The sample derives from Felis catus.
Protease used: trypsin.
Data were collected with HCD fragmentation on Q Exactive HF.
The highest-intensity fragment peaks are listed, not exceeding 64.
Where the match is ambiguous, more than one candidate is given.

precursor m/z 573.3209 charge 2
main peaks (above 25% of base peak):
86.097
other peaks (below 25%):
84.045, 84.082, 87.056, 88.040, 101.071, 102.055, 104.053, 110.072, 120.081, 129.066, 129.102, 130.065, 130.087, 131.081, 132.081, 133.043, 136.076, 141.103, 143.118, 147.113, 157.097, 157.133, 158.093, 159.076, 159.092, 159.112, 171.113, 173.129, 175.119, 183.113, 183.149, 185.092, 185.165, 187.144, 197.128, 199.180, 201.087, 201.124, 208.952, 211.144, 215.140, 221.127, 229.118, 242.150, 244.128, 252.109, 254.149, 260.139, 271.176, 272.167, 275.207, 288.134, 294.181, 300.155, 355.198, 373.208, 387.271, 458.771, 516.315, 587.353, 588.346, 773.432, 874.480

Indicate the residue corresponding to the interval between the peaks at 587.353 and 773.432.
The difference is 186.079, which corresponds to tryptophan (W), residue mass 186.079.

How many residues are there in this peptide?
10 residues long.

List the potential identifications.
#1 TGITWAEVLR (almost certain)

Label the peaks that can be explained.
84.045: imm. E-H2O
86.097: imm. L/I
102.055: imm. E
131.081: a2
143.118: int. GI-CO
158.093: y1-NH3
159.076: b2
159.092: imm. W
171.113: int. GI
175.119: y1
187.144: int. IT-CO
197.128: int. IT-H2O
201.087: int. AE
201.124: int. EV-CO
215.140: int. IT
229.118: int. EV
254.149: b3-H2O
260.139: int. TW-CO
271.176: y2-NH3
288.134: int. TW
294.181: y5++
300.155: int. AEV
355.198: b4-H2O
373.208: b4
387.271: y3
516.315: y4
587.353: y5
773.432: y6
874.480: y7

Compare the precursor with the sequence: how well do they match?
The calculated m/z equals 573.3193; accordingly, the error equals +2.8 ppm.

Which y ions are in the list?
y1, y3, y4, y5, y6 and y7.

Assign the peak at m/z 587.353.
m/z: 587.353 | Ion: y5 | Description: the last 5 residues (AEVLR), charge 1+

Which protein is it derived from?
Tubulin-specific chaperone E (TBCE, A0ABI7Z2Y4), residues 215 to 224.